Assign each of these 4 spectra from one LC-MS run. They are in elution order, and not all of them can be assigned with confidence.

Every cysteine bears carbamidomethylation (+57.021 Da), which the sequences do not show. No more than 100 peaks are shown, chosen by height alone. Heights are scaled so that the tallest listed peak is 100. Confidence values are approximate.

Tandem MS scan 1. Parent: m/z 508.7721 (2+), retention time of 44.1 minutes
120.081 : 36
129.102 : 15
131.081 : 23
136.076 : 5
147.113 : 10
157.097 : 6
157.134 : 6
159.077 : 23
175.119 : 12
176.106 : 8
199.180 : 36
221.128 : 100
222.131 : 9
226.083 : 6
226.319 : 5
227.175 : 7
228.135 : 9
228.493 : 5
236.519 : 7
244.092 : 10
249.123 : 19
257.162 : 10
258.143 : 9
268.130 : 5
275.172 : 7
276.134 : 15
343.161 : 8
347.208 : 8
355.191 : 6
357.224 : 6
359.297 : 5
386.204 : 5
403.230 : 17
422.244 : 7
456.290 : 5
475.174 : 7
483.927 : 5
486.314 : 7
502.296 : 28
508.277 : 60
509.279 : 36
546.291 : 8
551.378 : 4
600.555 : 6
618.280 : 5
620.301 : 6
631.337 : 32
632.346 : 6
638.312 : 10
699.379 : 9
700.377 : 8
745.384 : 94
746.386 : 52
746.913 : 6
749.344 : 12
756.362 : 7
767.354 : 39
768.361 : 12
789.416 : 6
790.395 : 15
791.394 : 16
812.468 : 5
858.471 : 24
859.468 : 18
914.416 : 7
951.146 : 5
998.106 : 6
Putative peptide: SAINEVVT[Formyl]R
How sure: 85%
Alternative assignments: none of these [15%]
Bonds covered: 6 of 8
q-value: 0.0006
Ion assignments: 131.08 is a2, 159.08 is b2, 175.12 is y1, 343.16 is int(NEV), 386.20 is b4, 403.23 is y3, 502.30 is y4, 631.34 is y5, 632.35 is y5 13C, 745.38 is y6, 746.39 is y6 13C, 858.47 is y7, 859.47 is y7 13C

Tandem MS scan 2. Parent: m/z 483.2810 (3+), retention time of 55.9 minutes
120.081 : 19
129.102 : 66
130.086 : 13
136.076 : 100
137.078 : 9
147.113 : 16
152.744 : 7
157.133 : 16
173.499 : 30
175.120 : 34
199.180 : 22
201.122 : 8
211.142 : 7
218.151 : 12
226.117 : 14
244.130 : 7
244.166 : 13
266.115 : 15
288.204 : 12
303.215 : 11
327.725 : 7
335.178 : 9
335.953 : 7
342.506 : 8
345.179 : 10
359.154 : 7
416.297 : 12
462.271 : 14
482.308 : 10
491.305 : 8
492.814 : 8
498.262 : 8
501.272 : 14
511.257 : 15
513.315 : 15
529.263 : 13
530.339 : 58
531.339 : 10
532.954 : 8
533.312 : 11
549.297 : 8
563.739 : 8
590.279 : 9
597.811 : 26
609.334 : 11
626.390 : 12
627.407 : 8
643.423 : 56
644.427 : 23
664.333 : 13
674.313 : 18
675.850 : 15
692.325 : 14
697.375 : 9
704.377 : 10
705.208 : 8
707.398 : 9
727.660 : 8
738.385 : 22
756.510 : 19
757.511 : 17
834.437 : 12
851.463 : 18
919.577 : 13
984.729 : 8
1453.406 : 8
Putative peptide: KS[Formyl]DGIYIINLKR
How sure: 55%
Alternative assignments: [Formyl]-KSDGIYIINLKR [35%]
The site of the modification is ambiguous.
Ion assignments under the best match: 136.08 is immonium Y, 137.08 is immonium Y 13C, 175.12 is y1, 226.12 is b2-H2O, 244.13 is b2, 303.22 is y2, 359.15 is b3, 416.30 is y3, 511.26 is b5-H2O, 513.32 is y4-NH3, 529.26 is b5, 530.34 is y4, 531.34 is y4 13C, 626.39 is y5-NH3, 643.42 is y5, 644.43 is y5 13C, 664.33 is a6, 674.31 is b6-H2O, 692.33 is b6, 756.51 is y6, 757.51 is y6 13C, 919.58 is y7

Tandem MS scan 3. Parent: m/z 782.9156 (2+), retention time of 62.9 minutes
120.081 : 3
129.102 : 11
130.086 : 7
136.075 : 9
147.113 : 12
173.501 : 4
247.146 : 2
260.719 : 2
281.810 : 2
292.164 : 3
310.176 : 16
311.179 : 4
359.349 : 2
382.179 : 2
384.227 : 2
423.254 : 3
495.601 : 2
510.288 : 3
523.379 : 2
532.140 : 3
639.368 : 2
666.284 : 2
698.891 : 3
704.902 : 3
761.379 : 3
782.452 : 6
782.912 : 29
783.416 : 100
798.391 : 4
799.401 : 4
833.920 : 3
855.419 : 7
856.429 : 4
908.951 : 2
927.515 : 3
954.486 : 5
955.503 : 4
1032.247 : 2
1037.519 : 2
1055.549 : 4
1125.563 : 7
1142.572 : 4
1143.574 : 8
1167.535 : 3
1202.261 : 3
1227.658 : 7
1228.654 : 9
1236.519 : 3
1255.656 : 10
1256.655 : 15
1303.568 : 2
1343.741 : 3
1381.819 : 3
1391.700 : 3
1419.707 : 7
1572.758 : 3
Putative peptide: [Formyl]-ELIREEGVTSLYK
How sure: 30%
Alternative assignments: none of these [70%]
Ion assignments: 129.10 is y1-H2O, 130.09 is y1-NH3, 136.08 is immonium Y, 147.11 is y1, 292.16 is y2-H2O, 310.18 is y2, 311.18 is y2 13C, 423.25 is y3, 510.29 is y4, 782.91 is p++, 798.39 is b6, 855.42 is b7, 856.43 is b7 13C, 954.49 is b8, 1037.52 is b9-H2O, 1055.55 is b9, 1125.56 is b10-NH3, 1142.57 is b10, 1227.66 is a11, 1228.65 is a11 13C, 1255.66 is b11, 1256.66 is b11 13C

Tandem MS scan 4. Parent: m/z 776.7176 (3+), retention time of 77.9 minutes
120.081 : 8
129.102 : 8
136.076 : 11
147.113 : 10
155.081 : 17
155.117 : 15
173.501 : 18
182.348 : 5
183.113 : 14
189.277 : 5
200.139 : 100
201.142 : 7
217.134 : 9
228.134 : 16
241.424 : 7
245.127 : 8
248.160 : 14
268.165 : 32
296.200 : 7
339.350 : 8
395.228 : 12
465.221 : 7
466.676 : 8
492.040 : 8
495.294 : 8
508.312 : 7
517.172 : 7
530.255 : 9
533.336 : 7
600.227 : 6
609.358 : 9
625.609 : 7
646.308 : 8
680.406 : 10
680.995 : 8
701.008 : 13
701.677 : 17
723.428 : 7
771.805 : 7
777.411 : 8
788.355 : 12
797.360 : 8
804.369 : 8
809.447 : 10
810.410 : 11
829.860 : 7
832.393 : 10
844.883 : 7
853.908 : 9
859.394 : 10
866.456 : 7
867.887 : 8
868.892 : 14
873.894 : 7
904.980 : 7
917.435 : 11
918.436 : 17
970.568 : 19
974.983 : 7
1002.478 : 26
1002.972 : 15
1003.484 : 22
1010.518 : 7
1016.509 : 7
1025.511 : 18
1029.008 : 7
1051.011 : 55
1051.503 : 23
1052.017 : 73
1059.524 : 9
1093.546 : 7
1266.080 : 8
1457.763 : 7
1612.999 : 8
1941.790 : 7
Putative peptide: NLPGLVQEGEPFSEEATLFTK, carrying a sodium ion in place of a proton (+21.982 Da) at an undetermined site
How sure: 90%
Ion assignments: 120.08 is immonium F, 129.10 is y1-H2O, 147.11 is y1, 200.14 is a2, 201.14 is a2 13C, 228.13 is b2, 248.16 is y2, 268.17 is int(LPG), 395.23 is y3, 495.29 is b5, 508.31 is y4, 609.36 is y5, 680.41 is y6, 701.01 is y19+++, 809.45 is y7, 859.39 is y15-NH3++, 867.89 is y15++, 917.44 is y16++, 1002.48 is y18++, 1002.97 is y18++ 13C, 1025.51 is y9, 1051.01 is y19++, 1059.52 is b10

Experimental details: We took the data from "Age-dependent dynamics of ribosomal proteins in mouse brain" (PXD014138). The specimen is from Mus musculus. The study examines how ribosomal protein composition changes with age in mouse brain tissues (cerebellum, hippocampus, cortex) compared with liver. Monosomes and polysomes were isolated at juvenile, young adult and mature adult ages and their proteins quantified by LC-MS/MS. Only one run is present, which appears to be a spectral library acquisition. Recorded for this sample: strain: CD-1 IGS. Proteolysis was carried out with trypsin. Instrument = Orbitrap Fusion.